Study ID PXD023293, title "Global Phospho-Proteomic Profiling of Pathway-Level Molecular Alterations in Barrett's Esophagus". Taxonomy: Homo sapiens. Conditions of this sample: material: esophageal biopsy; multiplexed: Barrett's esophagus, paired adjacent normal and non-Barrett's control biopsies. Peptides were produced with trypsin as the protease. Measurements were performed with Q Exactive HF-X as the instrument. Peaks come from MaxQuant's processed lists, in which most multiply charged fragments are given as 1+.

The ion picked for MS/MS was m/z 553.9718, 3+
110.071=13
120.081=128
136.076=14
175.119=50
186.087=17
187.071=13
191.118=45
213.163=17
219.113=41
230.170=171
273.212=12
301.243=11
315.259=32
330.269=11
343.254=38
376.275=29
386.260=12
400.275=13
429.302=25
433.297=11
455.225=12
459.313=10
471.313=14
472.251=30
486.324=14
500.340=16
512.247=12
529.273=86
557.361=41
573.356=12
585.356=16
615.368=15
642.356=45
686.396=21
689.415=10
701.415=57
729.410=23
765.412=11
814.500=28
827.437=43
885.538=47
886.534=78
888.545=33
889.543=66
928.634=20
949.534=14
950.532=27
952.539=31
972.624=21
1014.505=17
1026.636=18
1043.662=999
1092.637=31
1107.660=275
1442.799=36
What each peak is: 175.119 y1; 472.251 y4; 529.273 y5; 642.356 y6; 827.437 y8; 219.113 b2; 455.225 y4-NH3; 512.247 y5-NH3; 191.118 a2; 120.081 imm. F; 230.170 whole tag
First choice: FAAK[+229.1629]GEGQLGPAER
Match confidence: 90%
Mods: a TMT 6/10/11-plex tag on K4
Elemental formula: C70[13C]4H119N20[15N]O22
Precursor error: -0.4 ppm
Share of listed intensity explained: 23%
Bonds covered: 6 of 13
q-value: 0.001
Protein match: Elongation factor 2 (EEF2, P13639)
Measured neutral mass: 1658.894 Da
Stretches of unproven order: F1-A2, A3-E6, G7-Q8, P11-E13